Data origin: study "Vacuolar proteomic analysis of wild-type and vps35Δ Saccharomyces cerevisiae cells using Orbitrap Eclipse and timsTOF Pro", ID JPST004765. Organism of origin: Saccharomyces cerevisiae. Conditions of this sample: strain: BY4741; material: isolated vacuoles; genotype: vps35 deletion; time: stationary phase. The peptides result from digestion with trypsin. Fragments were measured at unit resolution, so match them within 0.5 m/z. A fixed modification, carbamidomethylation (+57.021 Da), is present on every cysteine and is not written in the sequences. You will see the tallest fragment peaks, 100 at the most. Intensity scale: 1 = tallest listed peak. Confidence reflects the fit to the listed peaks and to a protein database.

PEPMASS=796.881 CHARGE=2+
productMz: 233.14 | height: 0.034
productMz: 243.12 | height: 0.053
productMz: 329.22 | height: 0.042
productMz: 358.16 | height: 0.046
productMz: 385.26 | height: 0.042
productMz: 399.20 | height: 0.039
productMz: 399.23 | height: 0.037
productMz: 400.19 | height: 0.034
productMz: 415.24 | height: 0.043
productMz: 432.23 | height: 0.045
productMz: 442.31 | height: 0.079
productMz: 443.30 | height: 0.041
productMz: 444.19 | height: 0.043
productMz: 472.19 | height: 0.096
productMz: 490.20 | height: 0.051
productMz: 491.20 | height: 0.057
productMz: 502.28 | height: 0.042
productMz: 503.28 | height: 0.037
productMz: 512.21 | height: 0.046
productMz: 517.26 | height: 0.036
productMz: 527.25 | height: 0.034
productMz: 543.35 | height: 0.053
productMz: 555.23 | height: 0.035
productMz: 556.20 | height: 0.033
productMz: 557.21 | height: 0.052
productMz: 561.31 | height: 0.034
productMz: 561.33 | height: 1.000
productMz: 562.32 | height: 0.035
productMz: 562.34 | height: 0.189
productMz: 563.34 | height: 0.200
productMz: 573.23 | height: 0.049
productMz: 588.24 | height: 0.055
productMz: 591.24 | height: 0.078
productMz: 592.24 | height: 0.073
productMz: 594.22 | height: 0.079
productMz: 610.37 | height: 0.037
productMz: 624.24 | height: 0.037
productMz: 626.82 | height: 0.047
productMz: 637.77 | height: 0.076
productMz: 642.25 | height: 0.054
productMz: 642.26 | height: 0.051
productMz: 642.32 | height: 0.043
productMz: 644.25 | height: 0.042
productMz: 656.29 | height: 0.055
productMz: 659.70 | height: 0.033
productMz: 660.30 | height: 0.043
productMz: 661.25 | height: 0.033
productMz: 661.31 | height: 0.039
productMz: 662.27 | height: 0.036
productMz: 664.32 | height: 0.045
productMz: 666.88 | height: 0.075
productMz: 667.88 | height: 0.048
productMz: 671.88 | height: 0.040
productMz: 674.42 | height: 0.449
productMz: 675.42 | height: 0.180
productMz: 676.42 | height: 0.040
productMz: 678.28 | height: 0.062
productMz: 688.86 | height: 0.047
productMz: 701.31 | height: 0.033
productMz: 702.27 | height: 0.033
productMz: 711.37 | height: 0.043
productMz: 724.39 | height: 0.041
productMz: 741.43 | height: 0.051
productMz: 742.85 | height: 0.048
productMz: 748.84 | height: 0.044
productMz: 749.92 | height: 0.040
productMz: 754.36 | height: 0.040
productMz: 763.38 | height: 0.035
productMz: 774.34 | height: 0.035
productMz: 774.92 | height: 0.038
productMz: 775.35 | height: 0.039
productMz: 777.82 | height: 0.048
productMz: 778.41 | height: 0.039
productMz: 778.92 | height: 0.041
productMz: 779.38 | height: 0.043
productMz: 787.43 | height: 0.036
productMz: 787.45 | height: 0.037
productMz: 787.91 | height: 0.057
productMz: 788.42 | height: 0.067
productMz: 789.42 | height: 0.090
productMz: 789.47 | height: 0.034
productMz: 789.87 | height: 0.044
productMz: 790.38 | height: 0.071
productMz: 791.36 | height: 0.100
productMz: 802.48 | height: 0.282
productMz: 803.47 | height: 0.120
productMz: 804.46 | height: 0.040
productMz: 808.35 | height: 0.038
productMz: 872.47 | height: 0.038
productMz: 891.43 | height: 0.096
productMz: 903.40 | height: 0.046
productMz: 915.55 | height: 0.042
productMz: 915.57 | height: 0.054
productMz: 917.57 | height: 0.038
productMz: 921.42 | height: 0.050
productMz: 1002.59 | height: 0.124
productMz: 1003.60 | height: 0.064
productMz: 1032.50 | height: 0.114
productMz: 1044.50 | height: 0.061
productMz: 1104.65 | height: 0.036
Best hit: EMNDTSLQLPSTTR
Estimated confidence: very high, 99%
Modifications: none
Monoisotopic mass: 1591.7512 Da
Share of listed intensity explained: 48%
Cleavages seen: 6 of 13
Protein match: Uncharacterized membrane protein YMR253C (YMR253C, Q04835)
Position in protein: 22-35
Species: Saccharomyces cerevisiae
Measured neutral mass: 1591.747 Da
Residues the ladder does not order: E1-D4, P10-R14
Annotated peaks:
y5: 561.33
y6: 674.42
y7: 802.48
y8: 915.57
y9: 1002.59
b4: 490.20
b5: 591.24
b6: 678.28
b7: 791.36
b9: 1032.50
b2-H2O: 243.12
b3-NH3: 358.16
b4-H2O: 472.19
b5-H2O: 573.23
b6-H2O: 660.30
b7-NH3: 774.34
a2: 233.14
a5: 563.34
a8: 891.43
y5 iso1: 562.32
y6 iso1: 675.42
y7 iso1: 803.47
y9 iso1: 1003.60